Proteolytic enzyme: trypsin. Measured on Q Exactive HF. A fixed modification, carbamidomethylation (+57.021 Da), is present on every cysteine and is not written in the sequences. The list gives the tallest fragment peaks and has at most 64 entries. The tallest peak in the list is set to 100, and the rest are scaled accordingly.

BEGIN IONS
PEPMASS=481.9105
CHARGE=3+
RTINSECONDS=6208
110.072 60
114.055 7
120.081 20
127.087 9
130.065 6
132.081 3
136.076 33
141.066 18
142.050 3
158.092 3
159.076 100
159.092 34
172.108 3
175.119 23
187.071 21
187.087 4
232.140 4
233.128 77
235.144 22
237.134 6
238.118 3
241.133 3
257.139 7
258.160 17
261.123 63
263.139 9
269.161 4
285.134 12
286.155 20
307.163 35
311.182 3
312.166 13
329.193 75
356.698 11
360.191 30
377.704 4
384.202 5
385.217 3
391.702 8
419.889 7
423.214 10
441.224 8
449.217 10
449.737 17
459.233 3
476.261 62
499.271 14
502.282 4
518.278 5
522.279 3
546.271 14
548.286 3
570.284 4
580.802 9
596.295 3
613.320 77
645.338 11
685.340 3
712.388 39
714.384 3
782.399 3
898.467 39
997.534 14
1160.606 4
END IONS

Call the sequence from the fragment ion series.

The neutral mass calculated from the precursor m/z 481.9105 and charge 3+ is 1442.710 Da.

y ladder (C-terminus first), start = water + proton (19.018):
y1 175.119: +156.101 = R
y2 232.140: +57.021 = G
y3 329.193: +97.053 = P
y4 476.261: +147.068 = F
y5 613.320: +137.059 = H
y6 712.388: +99.068 = V
y7 898.467: +186.079 = W
y8 997.534: +99.067 = V
y9 1160.606: +163.072 = Y
From the final y ion to the full peptide (MH+): 283.11 = a stretch that the mass alone does not identify

These singly charged ions give only part of the sequence: [gap 283.11]YVWVHFPGR.

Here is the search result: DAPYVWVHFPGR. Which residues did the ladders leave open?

- DAP: calculated 283.117, observed 283.11
Calculated mass 1442.710 Da; observed 1442.710 Da.

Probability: 99%
Identified fragments:
m/z 175.12: y1
m/z 232.14: y2
m/z 329.19: y3
m/z 476.26: y4
m/z 613.32: y5
m/z 307.16: y5++
m/z 712.39: y6
m/z 356.70: y6++
m/z 898.47: y7
m/z 449.74: y7++
m/z 997.53: y8
m/z 499.27: y8++
m/z 1160.61: y9
m/z 580.80: y9++
m/z 419.89: y10+++
m/z 187.07: b2
m/z 158.09: y1-NH3
m/z 311.18: y3-H2O
m/z 312.17: y3-NH3
m/z 459.23: y4-NH3
m/z 596.30: y5-NH3
m/z 441.22: y7-NH3++
m/z 159.08: a2
m/z 233.13: int PY-CO
m/z 235.14: int YV-CO
m/z 237.13: int VH
m/z 257.14: int HF-CO
m/z 258.16: int VW-CO
m/z 261.12: int PY
m/z 263.14: int YV
m/z 285.13: int HF
m/z 286.16: int VW
m/z 360.19: int PYV
m/z 384.20: int VHF
m/z 423.21: int WVH
m/z 449.22: int YVW
m/z 522.28: int VWVH
m/z 546.27: int PYVW
m/z 548.29: int YVWV
m/z 570.28: int WVHF
m/z 645.34: int PYVWV
m/z 782.40: int PYVWVH
m/z 110.07: immonium H
m/z 120.08: immonium F
m/z 136.08: immonium Y
m/z 159.09: immonium W